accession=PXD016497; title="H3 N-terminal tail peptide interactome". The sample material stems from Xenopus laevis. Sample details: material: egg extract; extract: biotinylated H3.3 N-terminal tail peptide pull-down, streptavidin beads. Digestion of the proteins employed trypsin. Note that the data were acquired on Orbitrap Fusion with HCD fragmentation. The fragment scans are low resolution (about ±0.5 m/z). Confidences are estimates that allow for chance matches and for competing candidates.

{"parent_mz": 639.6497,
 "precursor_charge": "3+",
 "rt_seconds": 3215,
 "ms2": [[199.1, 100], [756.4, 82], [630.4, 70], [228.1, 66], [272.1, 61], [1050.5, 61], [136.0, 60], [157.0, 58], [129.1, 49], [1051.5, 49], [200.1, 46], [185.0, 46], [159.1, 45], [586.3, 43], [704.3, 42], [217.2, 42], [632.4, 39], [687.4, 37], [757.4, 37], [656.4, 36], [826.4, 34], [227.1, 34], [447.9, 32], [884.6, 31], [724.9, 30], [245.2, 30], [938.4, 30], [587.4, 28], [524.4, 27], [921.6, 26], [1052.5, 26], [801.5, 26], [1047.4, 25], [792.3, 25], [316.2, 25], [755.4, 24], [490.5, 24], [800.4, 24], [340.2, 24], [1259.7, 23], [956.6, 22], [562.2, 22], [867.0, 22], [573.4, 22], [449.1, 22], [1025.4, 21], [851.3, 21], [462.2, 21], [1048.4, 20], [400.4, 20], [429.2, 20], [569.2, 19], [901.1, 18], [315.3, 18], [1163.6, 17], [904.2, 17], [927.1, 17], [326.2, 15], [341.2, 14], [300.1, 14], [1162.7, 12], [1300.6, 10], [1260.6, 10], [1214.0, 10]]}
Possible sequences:
1. SPMIDNPDYQGIWKPR 0.99
PTMs: none
Mass error: +1.1 ppm
Cleavages seen: 12 of 15
Protein: Calnexin (canx.L, Q8AVN6)
Location: 405-420
Neutral mass: 1915.927 Da
Order taken from the database: S1-P2, G11-I12, P15-R16
Marked peaks: imm Y 136.0, a2 or y1-H2O 157.0, imm W 159.1, b2 185.0, y2 272.1, b3 316.2, y3 400.4, b4 429.2, y8^2 524.4, y4-NH3 569.2, y4 586.3, y10^2 630.4, y11^2 687.4, b7 755.4, y6 756.4, y6 iso1 757.4, y13^2 801.5, y14^2 867.0, y7 884.6, y8 1047.4, y8 iso1 1048.4, y10 1259.7, y10 iso1 1260.6